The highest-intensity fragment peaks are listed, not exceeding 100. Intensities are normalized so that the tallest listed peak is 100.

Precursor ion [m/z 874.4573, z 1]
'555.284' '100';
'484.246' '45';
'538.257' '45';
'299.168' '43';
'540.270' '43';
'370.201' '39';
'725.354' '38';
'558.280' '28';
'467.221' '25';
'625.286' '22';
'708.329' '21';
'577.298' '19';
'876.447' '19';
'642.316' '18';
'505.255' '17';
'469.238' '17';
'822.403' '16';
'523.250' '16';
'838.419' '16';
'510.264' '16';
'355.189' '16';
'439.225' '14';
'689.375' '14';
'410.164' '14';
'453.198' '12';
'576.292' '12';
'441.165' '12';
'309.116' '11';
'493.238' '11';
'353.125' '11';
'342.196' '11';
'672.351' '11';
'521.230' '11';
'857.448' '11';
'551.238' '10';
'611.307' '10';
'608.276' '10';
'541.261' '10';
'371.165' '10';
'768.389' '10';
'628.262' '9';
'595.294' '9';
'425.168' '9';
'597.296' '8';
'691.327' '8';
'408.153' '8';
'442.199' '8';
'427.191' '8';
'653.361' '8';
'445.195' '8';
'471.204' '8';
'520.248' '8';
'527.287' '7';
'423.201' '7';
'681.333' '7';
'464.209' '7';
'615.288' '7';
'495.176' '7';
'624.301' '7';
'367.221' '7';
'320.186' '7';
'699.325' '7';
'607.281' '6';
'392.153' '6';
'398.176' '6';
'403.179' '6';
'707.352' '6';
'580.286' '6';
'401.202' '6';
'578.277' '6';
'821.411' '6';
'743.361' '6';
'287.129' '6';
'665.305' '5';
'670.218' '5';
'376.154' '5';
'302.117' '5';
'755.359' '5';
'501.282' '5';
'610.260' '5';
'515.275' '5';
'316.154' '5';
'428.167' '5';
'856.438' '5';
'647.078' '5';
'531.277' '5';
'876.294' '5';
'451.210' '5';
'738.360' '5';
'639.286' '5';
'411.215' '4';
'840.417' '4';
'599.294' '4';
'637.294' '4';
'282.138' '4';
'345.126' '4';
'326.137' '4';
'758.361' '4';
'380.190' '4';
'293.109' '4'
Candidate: NAIANASTL
Posterior probability: 0.99
Could also be: none found
Mods: none
Calculated monoisotopic mass: 873.4556 Da
Precursor mass error: -6.4 ppm
Backbone bonds with an ion: 7 of 8
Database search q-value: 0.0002
Precursor neutral mass: 873.450 Da
Marked peaks: b6 555.28; b5 484.25; b6-NH3 538.26; b3 299.17; b4 370.20; b8-H2O 725.35; y6-H2O 558.28; b5-NH3 467.22; b7-NH3 625.29; b7 642.32; y5 505.26; y7 689.38; y6 576.29; y7-NH3 672.35; a6 527.29; b7-H2O 624.30; b8 743.36; p-H2O 856.44

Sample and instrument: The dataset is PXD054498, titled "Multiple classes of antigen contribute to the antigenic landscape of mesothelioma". In terms of species, the sample is from Homo sapiens. Experimental condition: material: pleural effusion cells; clinical group: epithelioid malignant pleural mesothelioma; extract: HLA class I peptides (W6/32 immunoprecipitation). These peptides were analyzed without prior protease digestion. Mass spectrometer used: Bruker Daltonics timsTOF series.